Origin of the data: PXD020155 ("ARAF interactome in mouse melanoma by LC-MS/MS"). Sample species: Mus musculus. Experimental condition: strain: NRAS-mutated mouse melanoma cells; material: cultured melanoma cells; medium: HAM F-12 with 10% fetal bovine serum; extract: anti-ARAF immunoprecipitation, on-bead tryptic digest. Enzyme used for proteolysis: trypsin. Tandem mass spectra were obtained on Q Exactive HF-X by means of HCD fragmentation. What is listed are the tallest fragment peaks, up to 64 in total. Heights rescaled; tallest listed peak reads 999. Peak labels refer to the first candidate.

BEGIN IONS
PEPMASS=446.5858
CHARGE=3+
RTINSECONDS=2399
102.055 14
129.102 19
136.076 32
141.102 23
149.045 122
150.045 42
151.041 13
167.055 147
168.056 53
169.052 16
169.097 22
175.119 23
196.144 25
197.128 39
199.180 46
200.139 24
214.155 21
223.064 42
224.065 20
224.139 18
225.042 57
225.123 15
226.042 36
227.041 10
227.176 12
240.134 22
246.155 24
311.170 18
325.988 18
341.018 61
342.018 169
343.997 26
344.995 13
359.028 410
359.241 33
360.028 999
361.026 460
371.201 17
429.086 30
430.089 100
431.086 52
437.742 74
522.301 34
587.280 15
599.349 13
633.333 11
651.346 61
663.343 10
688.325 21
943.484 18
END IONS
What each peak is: 102.06: imm(E); 129.10: y(1)-H2O; 199.18: a(2); 227.18: b(2); 371.20: y(3); 587.28: y(5); 688.33: y(6); 943.48: y(9)
Leading candidate: LLPAAALTSEHSK (confidence 0.90)
PTMs: none
Chemical formula: C59H100N16O19
Theoretical neutral mass: 1336.7351 Da
Mass error: +0.4 ppm
Explained intensity: 5%
Protein match: E3 ubiquitin-protein ligase RBBP6 (Rbbp6, P97868)
Protein positions: 437-449
Precursor neutral mass: 1336.736 Da
Order not shown by the fragments: P3-A4, A5-L7, S9-E10, H11-K13